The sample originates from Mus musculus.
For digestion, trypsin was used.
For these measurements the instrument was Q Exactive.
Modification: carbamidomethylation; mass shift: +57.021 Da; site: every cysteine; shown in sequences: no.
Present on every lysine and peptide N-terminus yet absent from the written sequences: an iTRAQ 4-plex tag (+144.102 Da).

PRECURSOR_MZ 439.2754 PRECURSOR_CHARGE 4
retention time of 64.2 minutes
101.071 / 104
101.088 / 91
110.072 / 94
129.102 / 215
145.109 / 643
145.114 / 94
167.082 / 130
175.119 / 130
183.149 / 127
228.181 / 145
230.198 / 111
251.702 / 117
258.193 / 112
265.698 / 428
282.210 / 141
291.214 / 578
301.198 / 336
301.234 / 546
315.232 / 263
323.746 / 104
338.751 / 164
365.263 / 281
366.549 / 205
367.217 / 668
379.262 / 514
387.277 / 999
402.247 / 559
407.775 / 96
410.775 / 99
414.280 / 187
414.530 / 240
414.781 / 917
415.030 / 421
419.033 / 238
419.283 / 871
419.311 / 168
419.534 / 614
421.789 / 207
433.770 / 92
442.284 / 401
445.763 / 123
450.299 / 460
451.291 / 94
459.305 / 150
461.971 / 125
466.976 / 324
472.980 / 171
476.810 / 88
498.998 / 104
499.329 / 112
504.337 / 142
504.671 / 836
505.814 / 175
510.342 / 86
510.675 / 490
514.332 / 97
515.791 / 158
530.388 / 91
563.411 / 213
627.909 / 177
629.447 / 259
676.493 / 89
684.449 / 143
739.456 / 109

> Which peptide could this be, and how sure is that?
IKVQGS(ph)PLKK
Match confidence: near certain, 99%

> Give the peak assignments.
y1 +K: 291.21
y2 +K: 563.41
y2 2+: 282.21
y3 +L: 676.49
y3 2+: 338.75
y4 2+ +P: 387.28
b1 +I: 258.19
b2 +K: 530.39
b2 2+: 265.70
b3 2+ +V: 315.23
b4 2+ +Q: 379.26
b5 2+ +G: 407.78
y5-H3PO4 2+: 421.79
y6-H3PO4 2+: 450.30
y7-H3PO4 2+: 514.33
b6-H3PO4 2+: 442.28
a1: 230.20
prec-H3PO4 4+: 414.78
imm. Q: 101.07
whole tag: 145.11
prec-H3PO4 4+ 13C: 415.03

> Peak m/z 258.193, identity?
m/z 258.193 is labelled b1, which refers to the first residue (I), charge 1+.

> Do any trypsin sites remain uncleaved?
2 in total, after K2 and K9.

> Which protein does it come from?
A-kinase anchor protein 12 (Akap12, Q9WTQ5), residues 493 to 502.